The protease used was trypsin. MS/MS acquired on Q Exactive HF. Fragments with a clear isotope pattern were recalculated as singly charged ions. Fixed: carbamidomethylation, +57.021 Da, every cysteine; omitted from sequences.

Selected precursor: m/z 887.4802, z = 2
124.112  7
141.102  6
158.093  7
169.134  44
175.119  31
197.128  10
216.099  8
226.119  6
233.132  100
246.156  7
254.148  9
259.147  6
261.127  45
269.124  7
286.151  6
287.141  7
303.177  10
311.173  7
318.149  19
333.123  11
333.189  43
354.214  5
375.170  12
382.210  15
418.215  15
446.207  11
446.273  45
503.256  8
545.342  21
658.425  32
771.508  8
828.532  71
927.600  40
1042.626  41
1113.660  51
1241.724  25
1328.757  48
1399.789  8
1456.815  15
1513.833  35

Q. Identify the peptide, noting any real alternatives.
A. M[+15.9949]IGGASQADVGILVISAR [99%]

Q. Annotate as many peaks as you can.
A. 175.119 is y1 +R, 246.156 is y2 +A, 333.189 is y3 +S, 446.273 is y4 +I, 545.342 is y5 +V, 658.425 is y6 +L, 771.508 is y7 +I, 828.532 is y8 +G, 927.600 is y9 +V, 1042.626 is y10 +D, 1113.660 is y11 +A, 1241.724 is y12 +Q, 1328.757 is y13 +S, 1399.789 is y14 +A, 1456.815 is y15 +G, 1513.833 is y16 +G, 261.127 is b2 +M[+15.9949]I, 318.149 is b3 +G, 375.170 is b4 +G, 446.207 is b5 +A, 158.093 is y1-NH3, 197.128 is b2-CH4SO, 254.148 is b3-CH4SO, 311.173 is b4-CH4SO, 382.210 is b5-CH4SO, 233.132 is a2, 418.215 is a5, 216.099 is internal SQ

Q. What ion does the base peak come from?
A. The peak at m/z 233.132 is the ion a2, which here means the first 2 residues (MI), charge 1+, minus CO.